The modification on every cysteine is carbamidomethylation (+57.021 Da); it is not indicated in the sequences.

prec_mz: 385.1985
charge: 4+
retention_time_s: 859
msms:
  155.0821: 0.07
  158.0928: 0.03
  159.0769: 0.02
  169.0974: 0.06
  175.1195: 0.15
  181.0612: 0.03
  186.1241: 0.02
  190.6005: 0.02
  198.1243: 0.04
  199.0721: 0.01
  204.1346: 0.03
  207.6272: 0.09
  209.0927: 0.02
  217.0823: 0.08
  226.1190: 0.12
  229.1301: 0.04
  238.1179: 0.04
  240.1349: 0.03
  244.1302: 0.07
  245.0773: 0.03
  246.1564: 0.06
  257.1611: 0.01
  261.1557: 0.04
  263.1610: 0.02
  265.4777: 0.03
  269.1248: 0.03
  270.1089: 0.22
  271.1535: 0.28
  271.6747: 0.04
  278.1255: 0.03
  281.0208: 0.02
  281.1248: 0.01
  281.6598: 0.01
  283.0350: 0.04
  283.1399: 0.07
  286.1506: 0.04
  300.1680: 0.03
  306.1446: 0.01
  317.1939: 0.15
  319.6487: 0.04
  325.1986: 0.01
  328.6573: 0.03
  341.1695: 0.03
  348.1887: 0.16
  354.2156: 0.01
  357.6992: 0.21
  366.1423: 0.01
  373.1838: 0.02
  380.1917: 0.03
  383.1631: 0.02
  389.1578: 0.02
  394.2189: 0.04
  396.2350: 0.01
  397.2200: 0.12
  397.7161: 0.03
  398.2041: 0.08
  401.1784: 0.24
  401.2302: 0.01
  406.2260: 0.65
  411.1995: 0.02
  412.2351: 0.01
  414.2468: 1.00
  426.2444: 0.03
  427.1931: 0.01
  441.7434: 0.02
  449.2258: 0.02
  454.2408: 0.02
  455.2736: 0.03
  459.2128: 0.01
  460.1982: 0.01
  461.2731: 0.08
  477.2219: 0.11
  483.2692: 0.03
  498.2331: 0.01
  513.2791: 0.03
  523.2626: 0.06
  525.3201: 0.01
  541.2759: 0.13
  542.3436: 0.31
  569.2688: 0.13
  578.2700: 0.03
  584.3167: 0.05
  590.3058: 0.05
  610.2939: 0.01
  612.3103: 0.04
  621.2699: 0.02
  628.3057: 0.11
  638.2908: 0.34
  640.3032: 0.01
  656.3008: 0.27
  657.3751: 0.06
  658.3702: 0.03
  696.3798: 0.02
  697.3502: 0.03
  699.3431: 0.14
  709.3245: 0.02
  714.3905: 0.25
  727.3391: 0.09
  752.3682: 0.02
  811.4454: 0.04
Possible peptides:
1. DERPASAPGDKPAAR (confidence 99%)
Modified residues: none; Calculated mass: 1536.7645 Da; Precursor mass error: +0.3 ppm; Explained intensity: 78%; Cleavages seen: 13 of 14; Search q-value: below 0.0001; Source protein: Ribosomal large subunit pseudouridine synthase B (rluB, Q9HZ55); Measured neutral mass: 1536.765 Da
Fragment annotation: 155.08 is internal-PG; 158.09 is y_1-NH3; 159.08 is internal-AS; 169.10 is internal-PA; 175.12 is y_1; 207.63 is y_4 2+; 217.08 is a_2; 226.12 is internal-APG; 229.13 is y_2-NH3; 240.13 is internal-PAA; 244.13 is internal-DK; 245.08 is b_2; 246.16 is y_2; 263.16 is y_5-NH3 2+; 270.11 is internal-PGD; 271.15 is y_8 3+; 271.67 is y_5 2+; 286.15 is internal-ER; 300.17 is y_3-NH3; 317.19 is y_3; 319.65 is b_6-H2O 2+; 325.20 is internal-RPA; 328.66 is b_6 2+; 357.70 is y_7 2+; 373.18 is a_3; 396.24 is y_4-H2O; 397.22 is y_4-NH3; 397.72 is y_8-NH3 2+; 398.20 is internal-PGDK; 401.18 is b_3; 406.23 is y_8 2+; 414.25 is y_4; 441.74 is y_9 2+; 454.24 is internal-ERPA; 498.23 is b_4; 525.32 is y_5-NH3; 541.28 is a_5; 542.34 is y_5; 569.27 is b_5; 628.31 is a_6; 638.29 is b_6-H2O; 656.30 is b_6; 657.38 is y_6; 696.38 is y_7-H2O; 699.34 is a_7; 709.32 is b_7-H2O; 714.39 is y_7; 727.34 is b_7; 811.45 is y_8

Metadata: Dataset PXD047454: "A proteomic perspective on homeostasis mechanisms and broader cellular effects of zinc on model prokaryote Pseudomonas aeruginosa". Sample species: Pseudomonas aeruginosa PAO1. Experimental condition: material: cells; medium: M9 minimal medium; time: 16 h (mid-log phase). Protease for the digest: trypsin. The instrument in this experiment was Q Exactive.